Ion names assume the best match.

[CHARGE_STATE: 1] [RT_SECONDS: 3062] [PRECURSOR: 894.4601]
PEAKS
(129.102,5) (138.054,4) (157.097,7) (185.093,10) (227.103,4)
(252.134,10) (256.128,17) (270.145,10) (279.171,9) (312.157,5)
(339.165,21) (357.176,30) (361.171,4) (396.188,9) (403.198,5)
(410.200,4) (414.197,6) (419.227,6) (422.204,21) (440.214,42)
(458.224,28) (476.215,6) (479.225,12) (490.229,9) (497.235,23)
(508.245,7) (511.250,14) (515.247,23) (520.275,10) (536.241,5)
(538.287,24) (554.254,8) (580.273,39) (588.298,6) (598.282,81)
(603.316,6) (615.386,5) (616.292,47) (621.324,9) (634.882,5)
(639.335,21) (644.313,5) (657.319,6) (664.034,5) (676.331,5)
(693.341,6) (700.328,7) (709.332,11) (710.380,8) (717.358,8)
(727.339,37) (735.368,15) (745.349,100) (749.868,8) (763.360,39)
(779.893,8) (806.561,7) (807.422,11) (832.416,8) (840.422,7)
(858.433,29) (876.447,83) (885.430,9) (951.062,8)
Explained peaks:
279.171,y2 +FL
538.287,y5 +TGT
639.335,y6 +T
710.380,y7 +A
807.422,y8 +P
185.093,b2 +SP
256.128,b3 +A
357.176,b4 +T
458.224,b5 +T
515.247,b6 +G
616.292,b7 +T
763.360,b8 +F
419.227,y4-H2O
520.275,y5-H2O
621.324,y6-H2O
339.165,b4-H2O
440.214,b5-H2O
497.235,b6-H2O
598.282,b7-H2O
745.349,b8-H2O
157.097,a2
588.298,a7
735.368,a8
876.447,parent-H2O
252.134,int. PAT-H2O
270.145,int. PAT
361.171,int. TTGT
Proposed peptides: {"SPATTGTFL": "99%"}
Modified residues: none; Formula: C40H63N9O14; Explained intensity: 66%; Bonds covered: 8 of 8; Source protein: Epsilon-sarcoglycan (SGCE, O43556); Neutral mass: 893.453 Da; Order not fixed by the main ion series: none

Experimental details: The sample analysed here came from Homo sapiens. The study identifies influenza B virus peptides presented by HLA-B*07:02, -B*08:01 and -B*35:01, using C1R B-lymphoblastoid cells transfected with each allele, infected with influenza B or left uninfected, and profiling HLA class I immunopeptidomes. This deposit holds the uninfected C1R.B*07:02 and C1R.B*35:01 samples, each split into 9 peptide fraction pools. Cryomilled cell lysis, HLA-I immunoaffinity purification with W6/32, acid elution, RP-HPLC fractionation pooled into 9 pools, iRT peptides spiked; DDA LC-MS/MS on Q Exactive Plus. Conditions of this sample: strain: C1R.B*07:02; material: B-lymphoblastoid cells; genotype: transfected with HLA-B*07:02; treatment: uninfected; extract: HLA class I peptides immunopurified with W6/32 antibody; fraction: pool 8. The peptides went into the measurement without being digested by a protease.